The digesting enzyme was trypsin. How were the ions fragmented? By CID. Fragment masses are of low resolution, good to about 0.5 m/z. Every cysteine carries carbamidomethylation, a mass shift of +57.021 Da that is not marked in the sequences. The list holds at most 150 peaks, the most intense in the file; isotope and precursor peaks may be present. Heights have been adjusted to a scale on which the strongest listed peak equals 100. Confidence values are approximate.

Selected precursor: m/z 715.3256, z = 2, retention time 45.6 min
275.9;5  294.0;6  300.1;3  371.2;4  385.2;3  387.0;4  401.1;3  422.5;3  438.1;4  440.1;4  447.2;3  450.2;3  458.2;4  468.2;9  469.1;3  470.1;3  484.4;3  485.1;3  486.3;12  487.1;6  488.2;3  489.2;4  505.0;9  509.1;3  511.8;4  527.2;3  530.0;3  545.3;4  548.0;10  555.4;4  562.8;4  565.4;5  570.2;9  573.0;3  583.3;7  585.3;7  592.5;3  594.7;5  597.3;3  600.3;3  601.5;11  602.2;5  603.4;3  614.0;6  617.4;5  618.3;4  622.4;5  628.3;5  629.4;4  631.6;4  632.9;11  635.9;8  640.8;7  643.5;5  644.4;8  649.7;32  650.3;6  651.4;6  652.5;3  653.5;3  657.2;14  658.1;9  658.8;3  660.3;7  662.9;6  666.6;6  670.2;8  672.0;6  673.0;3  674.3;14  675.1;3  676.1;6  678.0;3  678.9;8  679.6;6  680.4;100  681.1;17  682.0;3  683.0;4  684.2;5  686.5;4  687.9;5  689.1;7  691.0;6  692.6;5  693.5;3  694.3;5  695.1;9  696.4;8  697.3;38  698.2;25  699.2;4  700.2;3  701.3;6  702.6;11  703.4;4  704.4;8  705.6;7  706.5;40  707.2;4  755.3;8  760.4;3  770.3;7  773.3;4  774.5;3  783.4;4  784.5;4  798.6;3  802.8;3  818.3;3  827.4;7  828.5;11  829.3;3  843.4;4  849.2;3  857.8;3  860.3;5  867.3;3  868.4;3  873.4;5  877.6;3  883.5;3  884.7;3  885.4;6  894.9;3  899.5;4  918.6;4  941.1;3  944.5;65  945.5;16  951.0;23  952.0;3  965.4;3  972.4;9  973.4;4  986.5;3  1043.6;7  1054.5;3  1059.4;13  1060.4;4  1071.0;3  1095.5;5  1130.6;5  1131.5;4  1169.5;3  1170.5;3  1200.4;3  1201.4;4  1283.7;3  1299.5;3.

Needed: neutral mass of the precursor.
Applying (m/z − 1.00728) × 2 yields 1428.637 Da.

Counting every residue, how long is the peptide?
Peptide length = 14 residues.

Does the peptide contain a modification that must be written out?
No, none to report.

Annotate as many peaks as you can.
y5 570.2, y6 +S 657.2, y7 +L 770.3, y8 +D 885.4, y9 +S 972.4, y10 +S 1059.4, y11 +A 1130.6, y12++ +A 601.5, b3 +LDA 300.1, b4 +A 371.2, b5 +S 458.2, b6 +S 545.3, b7 +D 660.3, b8 +L 773.3, b9 +S 860.3, b11 +GH 1054.5, b12 +D 1169.5, b5-H2O 440.1, b6-H2O 527.2, b8-H2O 755.3, b13++ or y13-H2O++ 649.7, parent-H2O++ 706.5, b8 iso1 774.5, y9 iso1 973.4, y10 iso1 1060.4, y11 iso1 1131.5

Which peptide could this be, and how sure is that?
LDAASSDLSGHDEL (0.99)